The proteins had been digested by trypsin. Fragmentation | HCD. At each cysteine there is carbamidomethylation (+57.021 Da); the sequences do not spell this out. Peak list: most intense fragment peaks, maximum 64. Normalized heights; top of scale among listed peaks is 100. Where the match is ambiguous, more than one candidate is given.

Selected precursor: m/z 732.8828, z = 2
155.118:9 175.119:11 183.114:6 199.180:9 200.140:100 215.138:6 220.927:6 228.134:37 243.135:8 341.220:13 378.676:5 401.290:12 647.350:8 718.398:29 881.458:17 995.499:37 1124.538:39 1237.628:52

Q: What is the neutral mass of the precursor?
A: 1463.751 Da, from (m/z − 1.00728) × 2.

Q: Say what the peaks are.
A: {"175.119": "y1", "200.140": "a2", "215.138": "internal LE-CO", "228.134": "b2", "243.135": "internal LE", "341.220": "b3", "401.290": "y3", "647.350": "y5", "718.398": "y6", "881.458": "y7", "995.499": "y8", "1124.538": "y9", "1237.628": "y10"}

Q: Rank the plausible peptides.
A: NILENYAMDLLR (99%)

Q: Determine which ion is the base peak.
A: m/z 200.140 is assigned as a2, that is, the first 2 residues (NI), charge 1+, minus CO.

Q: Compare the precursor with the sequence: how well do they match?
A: By calculation the m/z is 732.8794, which means an error of +4.6 ppm.

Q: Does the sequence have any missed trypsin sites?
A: No missed sites.